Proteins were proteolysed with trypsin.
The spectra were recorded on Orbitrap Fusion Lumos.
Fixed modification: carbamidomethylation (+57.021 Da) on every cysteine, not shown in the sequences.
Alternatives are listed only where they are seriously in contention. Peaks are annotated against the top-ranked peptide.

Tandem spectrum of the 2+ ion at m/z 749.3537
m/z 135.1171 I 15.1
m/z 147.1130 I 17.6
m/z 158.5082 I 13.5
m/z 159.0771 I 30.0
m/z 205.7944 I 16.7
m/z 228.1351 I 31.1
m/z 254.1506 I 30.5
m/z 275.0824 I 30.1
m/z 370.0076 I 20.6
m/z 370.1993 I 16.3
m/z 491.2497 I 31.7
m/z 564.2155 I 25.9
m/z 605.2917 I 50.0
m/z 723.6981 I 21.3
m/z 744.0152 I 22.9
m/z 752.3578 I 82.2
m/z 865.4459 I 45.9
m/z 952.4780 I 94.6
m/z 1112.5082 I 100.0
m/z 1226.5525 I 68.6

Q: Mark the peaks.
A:
  147.1130 y1
  159.0771 b2
  228.1351 int(IN)
  254.1506 b3-18
  275.0824 int(NC)
  491.2497 y4
  605.2917 y5
  752.3578 y6
  865.4459 y7
  952.4780 y8
  1112.5082 y9
  1226.5525 y10

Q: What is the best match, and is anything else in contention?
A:
- ASINCSIFNTNEK | 0.99